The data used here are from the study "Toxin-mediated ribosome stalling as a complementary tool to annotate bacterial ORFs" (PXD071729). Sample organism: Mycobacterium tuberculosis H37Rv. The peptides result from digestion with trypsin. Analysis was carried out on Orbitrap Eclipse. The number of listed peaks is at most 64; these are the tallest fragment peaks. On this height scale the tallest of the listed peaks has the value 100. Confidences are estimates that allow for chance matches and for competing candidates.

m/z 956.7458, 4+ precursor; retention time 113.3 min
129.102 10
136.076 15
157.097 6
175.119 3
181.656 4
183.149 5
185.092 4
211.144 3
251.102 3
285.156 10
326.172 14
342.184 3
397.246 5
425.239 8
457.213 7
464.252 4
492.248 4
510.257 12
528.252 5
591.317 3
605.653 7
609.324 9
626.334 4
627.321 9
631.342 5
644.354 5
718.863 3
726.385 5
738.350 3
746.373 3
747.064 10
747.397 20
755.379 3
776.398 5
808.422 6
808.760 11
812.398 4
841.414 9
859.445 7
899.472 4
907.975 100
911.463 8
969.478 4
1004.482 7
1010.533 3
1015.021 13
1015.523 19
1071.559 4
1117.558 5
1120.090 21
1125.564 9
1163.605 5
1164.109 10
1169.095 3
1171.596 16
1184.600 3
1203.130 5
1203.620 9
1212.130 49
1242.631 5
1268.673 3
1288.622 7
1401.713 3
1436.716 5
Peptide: GVQPMLDAVVDYLPSPLDVPPAIGHAPAKEDEEVVR (0.99)
Chemical formula: C171H271N43O54S | Theoretical neutral mass: 3822.9502 Da | Precursor error: +1.0 ppm | Explained intensity: 87% | Cleavages seen: 21 of 35 | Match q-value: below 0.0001 | From protein: Elongation factor G (fusA, P9WNM7) | Protein positions: 271-306 | Species: Mycobacterium tuberculosis
Explained peaks: a2+ 129.102, imm(Y) 136.076, b2+ 157.097, y1+ 175.119, internal-LP-CO 183.149, internal-PS 185.092, internal-LP 211.144, b3+ 285.156, internal-PLD 326.172, internal-PML 342.184, internal-PLDV 425.239, internal-PMLD 457.213, internal-PSPLD 510.257, internal-PMLDA 528.252, y17+++ 605.653, internal-PSPLDV 609.324, b6+ 626.334, internal-PMLDAV 627.321, y5+ 631.342, y13++ 718.863, y6+ 746.373, y21+++ 747.064, y21+++ iso1 747.397, y23+++ 808.422, y23+++ iso1 808.760, b8+ 812.398, y16++ 859.445, y17++ 907.975, b9+ 911.463, b10+ 1010.533, y19++ 1015.021, y19++ iso1 1015.523, y20++ 1071.559, y21++ 1120.090, b11+ 1125.564, y22++ 1163.605, y22++ iso1 1164.109, y10+ 1171.596, y23-H2O++ 1203.130, y23-NH3++ 1203.620, y23++ 1212.130, y11+ 1242.631, y24++ 1268.673, b12+ 1288.622, b13+ 1401.713, y13+ 1436.716